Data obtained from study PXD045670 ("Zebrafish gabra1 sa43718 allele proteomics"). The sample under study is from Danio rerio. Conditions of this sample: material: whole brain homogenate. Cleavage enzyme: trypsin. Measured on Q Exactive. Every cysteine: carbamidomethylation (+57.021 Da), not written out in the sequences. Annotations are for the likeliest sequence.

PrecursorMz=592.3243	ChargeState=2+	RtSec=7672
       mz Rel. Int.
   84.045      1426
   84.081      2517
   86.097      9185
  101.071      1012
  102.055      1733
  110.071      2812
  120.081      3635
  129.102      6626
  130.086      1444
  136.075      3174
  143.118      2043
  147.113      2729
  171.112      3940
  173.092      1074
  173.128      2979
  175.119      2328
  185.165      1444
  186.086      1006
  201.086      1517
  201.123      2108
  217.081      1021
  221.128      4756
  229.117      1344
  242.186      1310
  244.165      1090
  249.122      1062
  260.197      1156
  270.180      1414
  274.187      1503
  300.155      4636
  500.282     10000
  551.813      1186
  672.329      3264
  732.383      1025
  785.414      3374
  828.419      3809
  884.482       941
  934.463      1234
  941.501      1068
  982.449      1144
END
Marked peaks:
- 175.119: y1 +R
- 274.187: y2 +V
- 500.282: y4 +PE
- 672.329: y6 +GD
- 785.414: y7 +L
- 884.482: y8 +V
- 171.112: b2 +VA
- 300.155: b3 +E
- 143.118: a2
- 173.092: AE-28 internal
- 201.086: AE internal
- 201.123: EV-28 internal
- 229.117: EV internal
- 270.180: VLG internal
- 84.045: immonium E-18
- 86.097: immonium L/I
- 102.055: immonium E
Best hit: VAEVLGDPEVR (high)
Modified residues: none | Elemental formula: C51H86N14O18 | Precursor error: +8.1 ppm | Backbone bonds with an ion: 7 of 10 | Source protein: Kinesin light chain (klc1a, A0A8M2B3J0) | Position in protein: 512-522 | Protein's organism: Danio rerio | Precursor neutral mass: 1182.634 Da | Order not shown by the fragments: V1-A2, G6-D7, P8-E9